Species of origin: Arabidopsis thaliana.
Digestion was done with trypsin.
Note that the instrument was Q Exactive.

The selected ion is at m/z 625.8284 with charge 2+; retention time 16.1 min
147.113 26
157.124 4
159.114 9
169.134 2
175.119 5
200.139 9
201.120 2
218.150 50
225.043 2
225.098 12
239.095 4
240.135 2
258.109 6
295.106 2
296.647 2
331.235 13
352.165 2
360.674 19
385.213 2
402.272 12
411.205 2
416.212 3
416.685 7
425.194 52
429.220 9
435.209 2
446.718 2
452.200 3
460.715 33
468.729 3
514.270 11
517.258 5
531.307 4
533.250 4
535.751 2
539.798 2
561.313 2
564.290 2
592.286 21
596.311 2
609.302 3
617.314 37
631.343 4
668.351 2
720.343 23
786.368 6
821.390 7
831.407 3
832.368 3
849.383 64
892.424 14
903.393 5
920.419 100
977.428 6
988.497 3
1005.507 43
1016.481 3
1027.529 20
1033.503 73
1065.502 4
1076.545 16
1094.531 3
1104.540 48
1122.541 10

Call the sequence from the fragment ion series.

Taking the precursor at m/z 625.8284 with its charge of 2+, we get a neutral mass of 1249.642 Da.

In the y series, reading runs from the C-terminus and begins at water plus a proton (19.018):
y1 147.113: +128.095 = K
y2 218.150: +71.037 = A
y3 331.235: +113.085 = L/I
y4 402.272: +71.037 = A
y5 531.307: +129.035 = E
y 1094.531: +563.224 = an unassigned stretch
Remainder from the last y ion to MH+: 156.12 = R

The b series goes from the N-terminus, and its starting value is a proton (1.007):
b 429.220: +428.213 = an unassigned stretch
b 592.286: +163.066 = Y
b 720.343: +128.057 = Q
b 849.383: +129.040 = E
b 920.419: +71.036 = A
b 1033.503: +113.084 = L/I
b 1104.540: +71.037 = A
Spacing between the final b ion and MH+ minus water: 128.10 = K

The complement of y 1094.531 lies 272.09 from b 429.220: an unassigned stretch

These singly charged ions give only part of the sequence: R[272.09 Da]YQEALAK. Read L as L or I.

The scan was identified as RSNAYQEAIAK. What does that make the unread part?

- SNA: calculated 272.112, observed 272.09
Peptide mass: 1249.641 Da (calculated).

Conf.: 99%
Fragment matches: 147.113 = y1, 200.139 = y2-H2O, 201.120 = y2-NH3, 218.150 = y2, 258.109 = int QE, 296.647 = b5^2, 331.235 = y3, 352.165 = b6-NH3^2, 360.674 = b6^2, 402.272 = y4, 411.205 = b4-H2O, 416.685 = b7-NH3^2, 425.194 = b7^2, 429.220 = b4, 452.200 = b8-NH3^2, 460.715 = b8^2, 517.258 = b9^2, 531.307 = y5, 564.290 = a5, 592.286 = b5, 617.314 = p-NH3^2, 720.343 = b6, 821.390 = a7, 832.368 = b7-NH3, 849.383 = b7, 892.424 = a8, 903.393 = b8-NH3, 920.419 = b8, 1005.507 = a9, 1016.481 = b9-NH3, 1033.503 = b9, 1076.545 = y10-H2O, 1094.531 = y10, 1104.540 = b10